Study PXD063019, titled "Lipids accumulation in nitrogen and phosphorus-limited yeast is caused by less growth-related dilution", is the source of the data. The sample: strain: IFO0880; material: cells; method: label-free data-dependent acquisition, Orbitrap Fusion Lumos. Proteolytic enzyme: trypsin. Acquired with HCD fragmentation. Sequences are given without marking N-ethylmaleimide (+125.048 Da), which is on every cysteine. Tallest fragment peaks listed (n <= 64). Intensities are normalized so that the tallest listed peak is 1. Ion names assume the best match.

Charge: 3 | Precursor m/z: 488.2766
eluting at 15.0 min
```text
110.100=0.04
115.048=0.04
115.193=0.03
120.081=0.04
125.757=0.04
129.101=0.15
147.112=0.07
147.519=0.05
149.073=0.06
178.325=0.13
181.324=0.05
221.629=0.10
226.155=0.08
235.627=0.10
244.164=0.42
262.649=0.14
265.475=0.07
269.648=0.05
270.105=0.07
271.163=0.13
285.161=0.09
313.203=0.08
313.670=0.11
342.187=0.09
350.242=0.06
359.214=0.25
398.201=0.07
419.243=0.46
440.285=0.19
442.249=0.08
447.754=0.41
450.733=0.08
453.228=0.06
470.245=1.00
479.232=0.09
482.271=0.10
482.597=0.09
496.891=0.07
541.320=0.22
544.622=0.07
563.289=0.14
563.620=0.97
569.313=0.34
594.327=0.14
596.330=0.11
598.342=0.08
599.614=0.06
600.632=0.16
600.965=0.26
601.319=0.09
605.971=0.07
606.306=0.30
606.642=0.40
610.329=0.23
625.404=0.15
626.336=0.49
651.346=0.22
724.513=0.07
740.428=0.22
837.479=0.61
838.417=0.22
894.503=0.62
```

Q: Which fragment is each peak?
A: y1 +K at 147.112, y2 +P at 244.164, y4 +PV at 440.285, y6 +GK at 625.404, y6^2 at 313.203, y7 +D at 740.428, y8 +P at 837.479, y8^2 at 419.243, y9 +G at 894.503, y9^2 at 447.754, b3 +RGQ at 342.187, b4 +Q at 470.245, b4^2 at 235.627, b5 +V at 569.313, b5^2 at 285.161, b6 +G at 626.336, b6^2 at 313.670, b8 +PD at 838.417, b12^2 at 610.329, y1-H2O at 129.101, y2-H2O at 226.155, b12-H2O^2 at 601.319, a4 at 442.249, a5 at 541.320, a6 at 598.342, precursor-H2O^3 at 482.271, precursor-NH3^3 at 482.597, internal GPD at 270.105, internal PDGK at 398.201, internal PDGKPV at 594.327

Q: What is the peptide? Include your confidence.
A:
1. RGQQVGPDGKPVPK, 0.99